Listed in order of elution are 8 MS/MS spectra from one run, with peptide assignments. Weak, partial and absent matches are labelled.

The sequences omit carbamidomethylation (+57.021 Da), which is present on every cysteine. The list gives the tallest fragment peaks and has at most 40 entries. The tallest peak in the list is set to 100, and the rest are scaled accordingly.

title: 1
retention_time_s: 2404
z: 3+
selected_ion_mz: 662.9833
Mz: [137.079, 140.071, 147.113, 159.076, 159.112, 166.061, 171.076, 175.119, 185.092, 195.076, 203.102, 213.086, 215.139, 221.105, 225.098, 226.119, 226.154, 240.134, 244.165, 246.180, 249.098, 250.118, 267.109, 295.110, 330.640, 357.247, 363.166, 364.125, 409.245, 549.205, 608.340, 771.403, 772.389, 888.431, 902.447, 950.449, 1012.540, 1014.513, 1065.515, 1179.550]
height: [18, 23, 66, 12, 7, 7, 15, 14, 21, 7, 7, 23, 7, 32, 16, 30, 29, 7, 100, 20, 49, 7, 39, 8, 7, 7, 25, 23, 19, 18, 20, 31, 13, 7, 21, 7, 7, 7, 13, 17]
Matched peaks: y1 (147.113); y2 (246.180); b2-18 (249.098); b2 (267.109); int. YM (295.110); int. YAQ (363.166); b3-18 (364.125); y3 (409.245); b5-18 (549.205); y5 (608.340); y6 (771.403); y7 (902.447); y8 (1065.515); y9 (1179.550)
Candidates:
1) EHDANKINYMYAQYVK [0.99]
Mods: none
Taxon: Homo sapiens
Order not fixed by the main ion series: E1-H2, D3-I7, A12-Q13

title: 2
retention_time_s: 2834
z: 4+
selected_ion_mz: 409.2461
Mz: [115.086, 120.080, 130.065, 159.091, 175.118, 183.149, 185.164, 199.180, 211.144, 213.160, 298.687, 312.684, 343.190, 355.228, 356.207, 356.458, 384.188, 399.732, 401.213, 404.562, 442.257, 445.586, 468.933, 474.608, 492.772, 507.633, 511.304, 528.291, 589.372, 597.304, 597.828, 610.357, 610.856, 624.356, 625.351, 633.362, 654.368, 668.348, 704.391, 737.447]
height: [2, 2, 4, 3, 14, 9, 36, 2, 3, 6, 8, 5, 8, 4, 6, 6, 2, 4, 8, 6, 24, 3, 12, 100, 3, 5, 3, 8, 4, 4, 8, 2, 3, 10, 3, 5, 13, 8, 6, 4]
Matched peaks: imm W (159.091); y1 (175.118); int. PL-28 (183.149); a2 (185.164); int. PL (211.144); b2 (213.160); y6^2+ (343.190); y12^4+ (356.207); y12^4+ isotope (356.458); y3-17 (384.188); y7^2+ (399.732); y3 (401.213); y10^3+ (404.562); y11^3+ (442.257); y12^3+ (474.608); y8^2+ (492.772); y13^3+ (507.633); y9^2+ (528.291); y5-17 (597.304); y10-17^2+ (597.828); int. PLRAW (624.356); y11-17^2+ (654.368); y6-17 (668.348); int. PLRAWL (737.447)
Candidates:
1) LVPLRAWLAGRPER [0.99]
Mods: none
Taxon: Homo sapiens
Order not fixed by the main ion series: A9-R11, P12-E13

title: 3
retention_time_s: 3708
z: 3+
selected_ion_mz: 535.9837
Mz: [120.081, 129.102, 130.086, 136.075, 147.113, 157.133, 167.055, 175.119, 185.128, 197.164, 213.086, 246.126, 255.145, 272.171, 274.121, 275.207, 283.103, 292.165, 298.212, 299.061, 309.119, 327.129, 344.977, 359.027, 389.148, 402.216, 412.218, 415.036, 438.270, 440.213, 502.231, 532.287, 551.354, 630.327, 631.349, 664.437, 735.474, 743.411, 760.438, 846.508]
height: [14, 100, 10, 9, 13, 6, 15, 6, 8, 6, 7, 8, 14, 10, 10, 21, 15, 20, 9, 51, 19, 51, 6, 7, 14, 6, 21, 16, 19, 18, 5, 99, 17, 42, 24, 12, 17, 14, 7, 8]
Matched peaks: y1-18 (129.102); y1-17 (130.086); imm Y (136.075); y1 (147.113); y2 (275.207); int. ALL (298.212); int. CLD (389.148); b3 (402.216); y3 (438.270); int. ICLD (502.231); y4 (551.354); b5 (630.327); y5 (664.437); y6 (735.474); b6 (743.411); y7-17 (846.508)
Candidates:
1) KICLDLQALLYKK [0.99]
Mods: only the fixed ones
Taxon: Homo sapiens
Order not fixed by the main ion series: K1-C3, L4-D5

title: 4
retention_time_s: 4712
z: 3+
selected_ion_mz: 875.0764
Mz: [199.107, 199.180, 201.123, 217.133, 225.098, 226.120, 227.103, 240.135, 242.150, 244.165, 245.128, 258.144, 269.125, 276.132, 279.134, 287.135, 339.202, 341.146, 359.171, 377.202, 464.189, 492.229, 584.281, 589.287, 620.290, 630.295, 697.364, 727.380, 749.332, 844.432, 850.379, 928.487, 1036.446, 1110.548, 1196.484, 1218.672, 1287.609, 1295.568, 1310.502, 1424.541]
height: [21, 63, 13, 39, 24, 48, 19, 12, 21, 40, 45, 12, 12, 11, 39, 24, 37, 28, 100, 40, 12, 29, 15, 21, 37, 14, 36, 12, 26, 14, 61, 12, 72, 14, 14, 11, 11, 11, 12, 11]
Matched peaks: a2 (199.180); y2-18 (258.144); int. PQL (339.202); int. PFN (359.171); y3 (377.202); y4 (492.229); int. PFNPQ (584.281); y5 (620.290); int. PFNPQL (697.364); y6 (749.332); y7 (850.379); y9 (1036.446); y10 (1196.484); y11 (1310.502); y12 (1424.541)
Candidates:
1) LLPFNPQLFQNNCGETEQDTEK isolated at M+1 [0.90]
Mods: only the fixed ones
Taxon: Homo sapiens
Order not fixed by the main ion series: L1-Q10, G14-E15, T20-K22

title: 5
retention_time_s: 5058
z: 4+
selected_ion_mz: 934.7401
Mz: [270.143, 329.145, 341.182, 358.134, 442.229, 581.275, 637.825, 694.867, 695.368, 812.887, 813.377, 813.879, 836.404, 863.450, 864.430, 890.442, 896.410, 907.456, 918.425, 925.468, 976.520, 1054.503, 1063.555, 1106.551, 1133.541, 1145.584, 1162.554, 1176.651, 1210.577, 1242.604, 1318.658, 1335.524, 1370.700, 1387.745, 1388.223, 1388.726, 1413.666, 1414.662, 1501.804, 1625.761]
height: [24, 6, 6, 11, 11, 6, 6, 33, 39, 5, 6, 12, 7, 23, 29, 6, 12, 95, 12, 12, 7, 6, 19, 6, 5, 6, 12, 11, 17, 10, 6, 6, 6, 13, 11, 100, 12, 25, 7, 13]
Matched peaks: b3-18 (270.143); int. VND (329.145); b4-18 (341.182); int. NDQ (358.134); int. DLVN (442.229); y11-17^2+ (637.825); y12^2+ (694.867); y12^2+ isotope (695.368); y7 (863.450); y15-17^2+ (864.430); y8 (976.520); y9 (1063.555); y10 (1176.651); y12-18 (1370.700); y25^2+ (1387.745); y12 (1388.726); y13 (1501.804)
Candidates:
1) VSTASLTSVDPAGHIIDLVNDQLPDISISEEDKKK isolated at M+1 [0.55]
2) something unlisted [0.45]

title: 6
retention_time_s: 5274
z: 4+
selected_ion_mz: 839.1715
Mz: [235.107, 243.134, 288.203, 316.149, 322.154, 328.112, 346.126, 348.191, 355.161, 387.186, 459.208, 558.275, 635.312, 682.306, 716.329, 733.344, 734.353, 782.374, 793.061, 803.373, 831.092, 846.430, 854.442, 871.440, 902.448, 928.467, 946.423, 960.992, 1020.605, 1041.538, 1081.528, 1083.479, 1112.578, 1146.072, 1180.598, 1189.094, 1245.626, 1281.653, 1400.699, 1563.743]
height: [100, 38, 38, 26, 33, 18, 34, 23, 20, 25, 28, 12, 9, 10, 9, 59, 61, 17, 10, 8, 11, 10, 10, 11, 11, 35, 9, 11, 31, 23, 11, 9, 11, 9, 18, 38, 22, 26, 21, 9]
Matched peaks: b2 (235.107); int. LE (243.134); int. SEV (316.149); b3 (348.191); int. SEVA (387.186); int. LESE (459.208); y5 (635.312); y14^2+ (782.374); y21^3+ (793.061); y15^2+ (846.430); y23^3+ (854.442); y7 (871.440); y8 (928.467); y9 (1041.538); y10 (1112.578); y21-17^2+ (1180.598); y21^2+ (1189.094); y22^2+ (1245.626); y13 (1400.699); y14 (1563.743)
Candidates:
1) AYLESEVAISEELVQKYSNSALGHVNCTIK isolated at M+1 [0.90]
Mods: only the fixed ones
Taxon: Homo sapiens
Order not fixed by the main ion series: A1-Y2, E4-V7, S10-Q15, S18-S20, H24-V25, N26-K30

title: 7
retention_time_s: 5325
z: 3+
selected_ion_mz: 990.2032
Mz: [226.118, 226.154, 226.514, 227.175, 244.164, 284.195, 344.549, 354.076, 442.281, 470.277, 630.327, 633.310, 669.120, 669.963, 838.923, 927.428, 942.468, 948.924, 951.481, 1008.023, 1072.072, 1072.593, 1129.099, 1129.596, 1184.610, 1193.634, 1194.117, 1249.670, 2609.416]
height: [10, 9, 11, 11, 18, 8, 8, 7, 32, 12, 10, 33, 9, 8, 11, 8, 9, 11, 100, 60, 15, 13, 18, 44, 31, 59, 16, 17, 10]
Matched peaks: int. PQ (226.118); b2 (227.175); b3 (284.195); a4 (442.281); b4 (470.277); y5 (633.310); y14^2+ (838.923); y16-18^2+ (942.468); y16^2+ (951.481); y17^2+ (1008.023); y18^2+ (1072.072); y19^2+ (1129.099); y19^2+ isotope (1129.596); y20-17^2+ (1184.610); y21^2+ (1249.670)
Candidates:
1) LLGWIQNKLPQLPITNFSRDWQSGR isolated at M+1 [0.90]
Mods: none
Taxon: Homo sapiens
Order not fixed by the main ion series: I5-Q6, P10-Q11, L12-D20, W21-R25

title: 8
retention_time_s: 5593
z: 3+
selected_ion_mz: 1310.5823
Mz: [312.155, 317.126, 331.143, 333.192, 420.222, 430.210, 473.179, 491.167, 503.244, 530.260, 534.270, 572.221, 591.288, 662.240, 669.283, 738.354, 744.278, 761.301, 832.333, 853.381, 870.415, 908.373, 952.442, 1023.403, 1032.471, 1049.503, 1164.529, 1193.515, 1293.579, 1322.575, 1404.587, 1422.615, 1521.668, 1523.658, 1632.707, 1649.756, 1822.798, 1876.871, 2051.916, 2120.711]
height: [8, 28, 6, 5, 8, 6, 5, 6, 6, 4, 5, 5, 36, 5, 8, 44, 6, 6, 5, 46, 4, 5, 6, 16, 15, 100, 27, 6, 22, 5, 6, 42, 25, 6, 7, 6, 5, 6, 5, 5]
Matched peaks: int. DPV (312.155); b3 (317.126); int. CGL (331.143); y2 (333.192); y3 (420.222); b4 (430.210); y4 (534.270); y5 (591.288); y6 (738.354); b7-17 (744.278); b7 (761.301); y7 (853.381); b8 (908.373); y8 (952.442); b9 (1023.403); y9-17 (1032.471); y9 (1049.503); y10 (1164.529); b11 (1193.515); y11 (1293.579); y12-18 (1404.587); y12 (1422.615); y13 (1521.668); y14-17 (1632.707); y14 (1649.756); y16 (1876.871)
Candidates:
1) VCGLCGNFDGIQNNDLTSSNLQVEEDPVDFGNSWK isolated at M+1 [0.80]
2) something unlisted [0.20]

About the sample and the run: Origin (species): Homo sapiens. Sample details: clinical group: rheumatoid arthritis; material: CD8+ T cells; method: LC-MS/MS Q Exactive. Protease for the digest: trypsin. Fragmentation | HCD.